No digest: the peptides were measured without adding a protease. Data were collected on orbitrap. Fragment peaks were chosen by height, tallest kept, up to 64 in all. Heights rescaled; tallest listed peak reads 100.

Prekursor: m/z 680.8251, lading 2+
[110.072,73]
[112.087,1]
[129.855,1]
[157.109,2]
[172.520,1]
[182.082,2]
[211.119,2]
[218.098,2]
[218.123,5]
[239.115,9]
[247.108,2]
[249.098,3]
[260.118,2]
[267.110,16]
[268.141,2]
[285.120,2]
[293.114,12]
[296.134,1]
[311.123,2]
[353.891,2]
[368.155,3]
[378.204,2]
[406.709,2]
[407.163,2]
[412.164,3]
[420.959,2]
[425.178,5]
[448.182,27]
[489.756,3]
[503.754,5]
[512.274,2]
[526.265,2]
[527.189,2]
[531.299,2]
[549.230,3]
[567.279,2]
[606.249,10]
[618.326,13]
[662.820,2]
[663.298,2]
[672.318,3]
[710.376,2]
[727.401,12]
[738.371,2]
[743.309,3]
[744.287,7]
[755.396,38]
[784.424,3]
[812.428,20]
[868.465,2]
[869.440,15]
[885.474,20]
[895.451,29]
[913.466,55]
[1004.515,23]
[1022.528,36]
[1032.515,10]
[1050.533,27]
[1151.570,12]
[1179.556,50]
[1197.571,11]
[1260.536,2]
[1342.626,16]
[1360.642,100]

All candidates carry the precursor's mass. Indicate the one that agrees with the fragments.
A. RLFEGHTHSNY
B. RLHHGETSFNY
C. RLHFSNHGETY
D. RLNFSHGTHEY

Answer: D, RLNFSHGTHEY.

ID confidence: 0.99
Ions assigned:
110.072 H immonium
112.087 R-NH3 immonium
182.082 y1
211.119 int TH-CO
239.115 int TH
249.098 int HE-H2O
267.110 int HE
293.114 y2-H2O
296.134 int HGT
311.123 y2
368.155 int THE
378.204 b6++
406.709 b7++
425.178 int GTHE
448.182 y3
531.299 b4
549.230 y4
606.249 y5
618.326 b5
672.318 precursor-NH3++
727.401 a6
738.371 b6-NH3
743.309 y6
755.396 b6
784.424 a7
812.428 b7
885.474 a8
895.451 b8-H2O
913.466 b8
1022.528 a9
1032.515 b9-H2O
1050.533 b9
1151.570 a10
1179.556 b10
1360.642 precursor